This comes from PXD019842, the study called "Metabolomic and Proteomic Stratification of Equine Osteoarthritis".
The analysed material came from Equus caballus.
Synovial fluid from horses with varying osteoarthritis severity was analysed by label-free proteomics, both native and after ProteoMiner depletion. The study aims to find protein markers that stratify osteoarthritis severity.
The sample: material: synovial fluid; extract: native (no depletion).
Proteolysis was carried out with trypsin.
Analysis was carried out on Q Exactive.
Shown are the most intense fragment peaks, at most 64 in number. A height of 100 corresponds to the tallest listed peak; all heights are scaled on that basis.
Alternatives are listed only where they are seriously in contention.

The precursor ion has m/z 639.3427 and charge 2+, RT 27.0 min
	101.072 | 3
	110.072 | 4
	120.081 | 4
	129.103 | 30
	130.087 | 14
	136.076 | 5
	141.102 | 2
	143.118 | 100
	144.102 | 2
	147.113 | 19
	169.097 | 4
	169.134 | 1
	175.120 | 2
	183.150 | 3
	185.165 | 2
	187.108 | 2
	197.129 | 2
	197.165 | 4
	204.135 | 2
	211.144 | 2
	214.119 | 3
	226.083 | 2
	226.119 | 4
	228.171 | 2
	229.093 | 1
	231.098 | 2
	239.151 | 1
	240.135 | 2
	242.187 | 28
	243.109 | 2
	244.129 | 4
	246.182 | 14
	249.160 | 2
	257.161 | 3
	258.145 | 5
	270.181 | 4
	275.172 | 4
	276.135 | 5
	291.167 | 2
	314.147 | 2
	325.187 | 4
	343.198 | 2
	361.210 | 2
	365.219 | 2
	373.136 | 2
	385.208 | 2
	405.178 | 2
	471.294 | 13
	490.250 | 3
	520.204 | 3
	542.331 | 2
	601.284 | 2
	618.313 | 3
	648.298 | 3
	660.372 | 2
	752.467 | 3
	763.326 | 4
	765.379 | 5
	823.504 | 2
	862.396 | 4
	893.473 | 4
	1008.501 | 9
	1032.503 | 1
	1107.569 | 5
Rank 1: [+57.0215]-LVDKFQEDVK - 0.90
Mods: carbamidomethylation on the N-terminus | Calculated mass: 1276.6663 Da | Mass error: +3.5 ppm | Share of listed intensity explained: 71% | Backbone bonds with an ion: 9 of 9 | Residues whose order the peaks leave open: none
Annotated peaks:
| m/z | ion |
|---|---|
| 147.11 | y1 |
| 246.18 | y2 |
| 361.21 | y3 |
| 490.25 | y4 |
| 618.31 | y5 |
| 765.38 | y6 |
| 893.47 | y7 |
| 1008.50 | y8 |
| 1107.57 | y9 |
| 270.18 | b2 |
| 385.21 | b3 |
| 660.37 | b5 |
| 1032.50 | b8 |
| 129.10 | y1-H2O |
| 130.09 | y1-NH3 |
| 228.17 | y2-H2O |
| 343.20 | y3-H2O |
| 601.28 | y5-NH3 |
| 143.12 | a1 |
| 242.19 | a2 |
| 244.13 | int(DK) |
| 276.14 | int(FQ) |
| 373.14 | int(QED) |
| 405.18 | int(FQE) |
| 520.20 | int(FQED) |
| 101.07 | imm. Q |
| 120.08 | imm. F |